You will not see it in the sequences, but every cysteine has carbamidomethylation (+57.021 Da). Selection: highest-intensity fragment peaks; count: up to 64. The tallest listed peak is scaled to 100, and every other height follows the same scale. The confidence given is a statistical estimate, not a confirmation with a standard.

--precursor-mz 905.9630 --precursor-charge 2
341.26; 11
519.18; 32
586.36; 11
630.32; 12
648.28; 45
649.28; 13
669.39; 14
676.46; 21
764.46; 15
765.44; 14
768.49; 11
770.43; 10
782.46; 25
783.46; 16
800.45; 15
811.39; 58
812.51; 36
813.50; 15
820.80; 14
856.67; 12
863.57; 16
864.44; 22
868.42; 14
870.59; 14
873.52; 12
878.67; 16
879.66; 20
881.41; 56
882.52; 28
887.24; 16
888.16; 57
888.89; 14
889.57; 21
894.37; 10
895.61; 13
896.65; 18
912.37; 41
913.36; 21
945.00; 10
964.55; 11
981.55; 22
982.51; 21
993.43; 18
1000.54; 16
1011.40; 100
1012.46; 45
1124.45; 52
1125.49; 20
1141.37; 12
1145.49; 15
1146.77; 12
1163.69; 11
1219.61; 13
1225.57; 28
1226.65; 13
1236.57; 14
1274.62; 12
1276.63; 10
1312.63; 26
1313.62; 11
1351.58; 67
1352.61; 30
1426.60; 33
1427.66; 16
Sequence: GITINSTLVTYETENR, almost certain
Elemental formula: C77H127N21O29
Calculated monoisotopic mass: 1809.9109 Da
Error: +0.3 ppm
Backbone bonds with an ion: 10 of 15
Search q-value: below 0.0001
Assignments: 519.18 -> y4+, 586.36 -> b6+, 648.28 -> y5+, 649.28 -> y5+ iso1, 669.39 -> b7-H2O+, 770.43 -> y13++, 782.46 -> b8-H2O+, 783.46 -> b8-H2O+ iso1, 800.45 -> b8+, 811.39 -> y6+, 812.51 -> y6+ iso1, 881.41 -> b9-H2O+, 882.52 -> b9-H2O+ iso1, 894.37 -> y7-H2O+, 912.37 -> y7+, 913.36 -> y7+ iso1, 993.43 -> y8-H2O+, 1000.54 -> b10+, 1011.40 -> y8+, 1012.46 -> y8+ iso1, 1124.45 -> y9+, 1125.49 -> y9+ iso1, 1145.49 -> b11-H2O+, 1163.69 -> b11+, 1225.57 -> y10+, 1226.65 -> y10+ iso1, 1274.62 -> b12-H2O+, 1312.63 -> y11+, 1313.62 -> y11+ iso1, 1426.60 -> y12+, 1427.66 -> y12+ iso1

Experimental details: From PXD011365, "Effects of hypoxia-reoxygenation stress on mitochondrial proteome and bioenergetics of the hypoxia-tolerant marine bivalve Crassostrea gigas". The sample was taken from Magallana gigas. Sample conditions: material: gill mitochondria; extract: phosphoprotein-enriched mitochondrial proteins. Protease used: trypsin. Fragment tolerance: 0.5 m/z.